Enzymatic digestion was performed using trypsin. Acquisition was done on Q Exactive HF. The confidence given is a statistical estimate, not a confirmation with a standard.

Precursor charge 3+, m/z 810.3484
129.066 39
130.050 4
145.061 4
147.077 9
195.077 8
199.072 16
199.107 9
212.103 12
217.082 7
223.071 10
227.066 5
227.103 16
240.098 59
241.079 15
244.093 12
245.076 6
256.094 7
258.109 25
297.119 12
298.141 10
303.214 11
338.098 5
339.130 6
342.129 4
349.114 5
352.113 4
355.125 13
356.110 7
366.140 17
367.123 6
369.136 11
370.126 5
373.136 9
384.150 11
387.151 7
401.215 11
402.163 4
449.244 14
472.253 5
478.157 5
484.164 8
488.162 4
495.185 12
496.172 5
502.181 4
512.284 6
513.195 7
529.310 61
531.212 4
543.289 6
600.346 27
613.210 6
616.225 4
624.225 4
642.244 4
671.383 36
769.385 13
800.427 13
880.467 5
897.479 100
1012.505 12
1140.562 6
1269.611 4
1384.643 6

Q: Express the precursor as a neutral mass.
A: The expression (m/z − 1.00728) × 3 evaluates to 2428.023 Da.

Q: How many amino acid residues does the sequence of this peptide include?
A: Residue count: 21.

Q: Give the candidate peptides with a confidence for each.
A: EQGSEQEEQDEQDPEAAPERK (99%)

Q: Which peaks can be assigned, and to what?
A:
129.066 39 none
130.050 4 none
145.061 4 int(GS)
147.077 9 none
195.077 8 none
199.072 16 int(SE-H2O)
199.107 9 int(PE-CO)
212.103 12 none
217.082 7 int(SE)
223.071 10 none
227.066 5 int(DE-H2O)
227.103 16 int(PE)
240.098 59 b2-H2O+
241.079 15 b2-NH3+
244.093 12 int(QD)
245.076 6 int(DE)
256.094 7 none
258.109 25 b2+
297.119 12 b3-H2O+
298.141 10 int(PEA)
303.214 11 y2+
338.098 5 none
339.130 6 none
342.129 4 int(DPE)
349.114 5 none
352.113 4 none
355.125 13 int(EQD-H2O)
356.110 7 none
366.140 17 none
367.123 6 none
369.136 11 none
370.126 5 none
373.136 9 int(EQD)
384.150 11 b4-H2O+
387.151 7 int(EQE)
401.215 11 none
402.163 4 b4+
449.244 14 y8++
472.253 5 none
478.157 5 none
484.164 8 none
488.162 4 int(DEQD)
495.185 12 none
496.172 5 none
502.181 4 int(EEQD)
512.284 6 y4-NH3+
513.195 7 b5-H2O+
529.310 61 y4+
531.212 4 none
543.289 6 none
600.346 27 y5+
613.210 6 none
616.225 4 none
624.225 4 none
642.244 4 none
671.383 36 y6+
769.385 13 none
800.427 13 y7+
880.467 5 none
897.479 100 y8+
1012.505 12 y9+
1140.562 6 y10+
1269.611 4 y11+
1384.643 6 y12+

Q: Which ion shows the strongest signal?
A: At m/z 897.479 the ion is y8+, which denotes the last 8 residues (PEAAPERK), charge 1+.